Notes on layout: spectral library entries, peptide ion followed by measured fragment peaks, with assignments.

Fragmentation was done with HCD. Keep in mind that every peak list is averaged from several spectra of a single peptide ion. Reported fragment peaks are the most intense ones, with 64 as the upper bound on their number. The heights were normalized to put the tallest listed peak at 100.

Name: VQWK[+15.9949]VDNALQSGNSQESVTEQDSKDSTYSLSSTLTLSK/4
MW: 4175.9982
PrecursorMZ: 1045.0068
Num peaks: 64
347.227 17 y3+
414.205 11 b3+
448.276 39 y4+
471.239 12
479.241 12 b8++
528.279 10
561.359 12 y5+
641.363 14
657.369 10 b5+
662.404 16 y6+
749.442 44 y7+
756.397 11
772.398 16 b6+
825.413 11
827.424 14
836.472 100 y8+
859.440 13 y16++
892.926 10
917.449 12
924.450 10
941.486 32
949.561 31 y9+
953.482 11
955.496 10
957.481 25 b8+
971.972 10 y18-H2O++
1036.595 66 y10+
1036.995 12 y19-NH3++
1037.582 32 y10+ 13C
1046.750 51
1054.563 25
1070.564 23 b9+
1096.033 58 y20++
1145.568 18 y21++
1182.613 19 y11-NH3+
1189.082 43 y22++
1198.626 16 b10+
1199.650 37 y11+
1214.571 9
1244.594 15 y23-H2O++
1253.619 39 y23++
1300.672 12 y12+
1305.948 12
1308.627 16 y24-H2O++
1309.617 23
1311.291 18
1317.647 27 y24++
1343.647 10
1355.617 10
1361.143 28 y25++
1387.721 14 y13+
1418.178 17 y26++
1438.164 10 y27-NH3++
1446.688 27 y27++
1473.183 17
1481.685 32 y28-NH3++
1490.199 49 y28++
1502.742 19 y14+
1537.205 13
1545.741 28 y29-NH3++
1546.213 28
1546.693 22
1554.226 10 y29++
1717.875 17 y16+
Estimated confidence: 0.99

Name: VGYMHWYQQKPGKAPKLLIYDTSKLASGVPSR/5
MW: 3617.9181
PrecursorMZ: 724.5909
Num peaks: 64
320.160 10 b3+
359.203 44 y3+
515.296 38 y5+
551.813 22 y11++
602.326 61 y6+
609.331 30 y12++
633.993 25 b16+++
634.333 37 b16+++ 13C
661.304 17 b10++
671.692 23 b17+++
673.359 86 y7+
690.857 62 y13++
692.647 13
693.774 10
704.779 13 y31^5
704.980 23 y31^5 13C
705.382 13
709.387 29 b18+++
710.380 10
712.902 11
721.192 48 p-NH3^5
721.396 55 p-NH3^5 13C
721.590 51 p-NH3^5 13C2
721.795 44 p-NH3^5 13C3
721.993 33
726.336 91
732.903 10
733.153 13
733.911 12
737.647 21
747.082 35 b19+++
747.409 100 y14++
755.404 43
755.666 11
758.925 11
766.780 57 y22+++
767.110 99 y22+++ 13C
774.342 10 b6+
786.452 37 y8+
793.192 29
793.434 21
793.692 33
801.769 11
803.945 11 y15++
804.453 27
808.661 28
808.857 26
809.464 20 y23+++
809.689 10
816.196 10
816.442 11
826.209 11
839.780 12 b21+++
840.120 35 b21+++ 13C
860.494 23 y16++
873.447 10 b22+++
874.130 11
881.213 18
881.475 13
912.028 13
945.493 10
1065.457 11 b8+
1193.538 21 b9+
1194.521 13 b9+ 13C
Estimated confidence: 0.99

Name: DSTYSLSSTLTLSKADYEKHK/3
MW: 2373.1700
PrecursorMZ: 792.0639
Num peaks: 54
175.071 4 a2+
183.555 2
189.087 2 int ST
203.066 4 b2+
226.340 2
237.123 9 int TY-CO
240.097 4
247.109 3 int TY-H2O
258.108 2
265.117 4 int TY
268.092 11
284.171 4 y2+
286.103 49 b3-H2O+
304.113 14 b3+
403.164 3
412.266 3 y3+
431.159 2
439.178 3 int STYS
449.165 14 b4-H2O+
450.194 3
536.199 3 b5-H2O+
631.274 3
660.341 4 y11++
688.073 3
691.366 3
704.374 4 y5+
713.039 5
716.899 3 y12++
718.708 40
724.713 3 y19+++
725.045 5 y19+++ 13C
725.374 8 y19+++ 13C2
767.409 11 y13++
780.046 5
780.386 9
786.399 5 p-NH3+++
810.928 16 y14++
845.442 4 y15-H2O++
854.447 56 y15++
869.081 3
890.436 5 y7+
894.571 4
901.969 3 y16-H2O++
910.996 21 y16++
911.496 32 y16++ 13C
911.984 17 y16++ 13C2
939.055 3
946.013 10
954.506 100 y17++
1027.534 4 y18-NH3++
1036.042 45 y18++
1086.560 11 y19++
1108.389 3
1565.772 3
Estimated confidence: 0.99